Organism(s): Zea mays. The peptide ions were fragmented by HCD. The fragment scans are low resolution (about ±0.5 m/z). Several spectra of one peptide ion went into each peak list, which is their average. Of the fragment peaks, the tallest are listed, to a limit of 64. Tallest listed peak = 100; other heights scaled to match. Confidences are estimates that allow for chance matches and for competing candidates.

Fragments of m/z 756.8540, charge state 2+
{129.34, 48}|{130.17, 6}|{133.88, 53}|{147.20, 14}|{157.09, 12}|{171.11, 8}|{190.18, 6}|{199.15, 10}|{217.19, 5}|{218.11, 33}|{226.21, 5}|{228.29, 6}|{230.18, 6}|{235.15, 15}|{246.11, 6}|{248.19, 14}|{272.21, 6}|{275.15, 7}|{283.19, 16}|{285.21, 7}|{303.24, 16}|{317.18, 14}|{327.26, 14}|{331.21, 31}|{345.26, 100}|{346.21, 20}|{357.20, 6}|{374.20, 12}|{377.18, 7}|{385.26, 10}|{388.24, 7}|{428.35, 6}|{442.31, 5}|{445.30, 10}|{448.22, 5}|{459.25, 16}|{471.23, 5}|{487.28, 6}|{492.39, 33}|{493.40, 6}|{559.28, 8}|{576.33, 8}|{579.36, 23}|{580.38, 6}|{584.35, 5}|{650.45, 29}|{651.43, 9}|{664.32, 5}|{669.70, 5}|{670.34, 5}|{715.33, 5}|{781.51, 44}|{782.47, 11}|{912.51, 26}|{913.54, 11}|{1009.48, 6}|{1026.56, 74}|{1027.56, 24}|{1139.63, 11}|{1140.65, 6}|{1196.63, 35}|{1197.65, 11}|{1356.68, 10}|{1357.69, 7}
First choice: GVC[Carbamidomethyl]GINMMASFPTK
Certainty: 99%
Next best: none in contention
PTMs: carbamidomethylation on C3
Calculated mass: 1511.6935 Da
Matched intensity: 65%
Cleavages seen: 12 of 13
Explained peaks:
{129.34, 48} a_2 or y_1-H2O|{130.17, 6} n/a|{133.88, 53} n/a|{147.20, 14} y_1|{157.09, 12} b_2|{171.11, 8} n/a|{190.18, 6} n/a|{199.15, 10} n/a|{217.19, 5} n/a|{218.11, 33} n/a|{226.21, 5} n/a|{228.29, 6} n/a|{230.18, 6} y_2-H2O|{235.15, 15} n/a|{246.11, 6} n/a|{248.19, 14} y_2|{272.21, 6} n/a|{275.15, 7} n/a|{283.19, 16} n/a|{285.21, 7} n/a|{303.24, 16} n/a|{317.18, 14} b_3|{327.26, 14} y_3-H2O|{331.21, 31} n/a|{345.26, 100} y_3|{346.21, 20} n/a|{357.20, 6} b_4-NH3|{374.20, 12} b_4|{377.18, 7} n/a|{385.26, 10} n/a|{388.24, 7} n/a|{428.35, 6} n/a|{442.31, 5} n/a|{445.30, 10} n/a|{448.22, 5} n/a|{459.25, 16} a_5|{471.23, 5} n/a|{487.28, 6} b_5|{492.39, 33} y_4|{493.40, 6} y_4 M+1|{559.28, 8} n/a|{576.33, 8} n/a|{579.36, 23} y_5|{580.38, 6} y_5 M+1|{584.35, 5} b_6-NH3|{650.45, 29} y_6|{651.43, 9} y_6 M+1|{664.32, 5} n/a|{669.70, 5} n/a|{670.34, 5} n/a|{715.33, 5} b_7-NH3|{781.51, 44} y_7|{782.47, 11} y_7 M+1|{912.51, 26} y_8|{913.54, 11} y_8 M+1|{1009.48, 6} y_9-NH3|{1026.56, 74} y_9|{1027.56, 24} y_9 M+1|{1139.63, 11} y_10|{1140.65, 6} n/a|{1196.63, 35} y_11|{1197.65, 11} y_11 M+1|{1356.68, 10} y_12|{1357.69, 7} y_12 M+1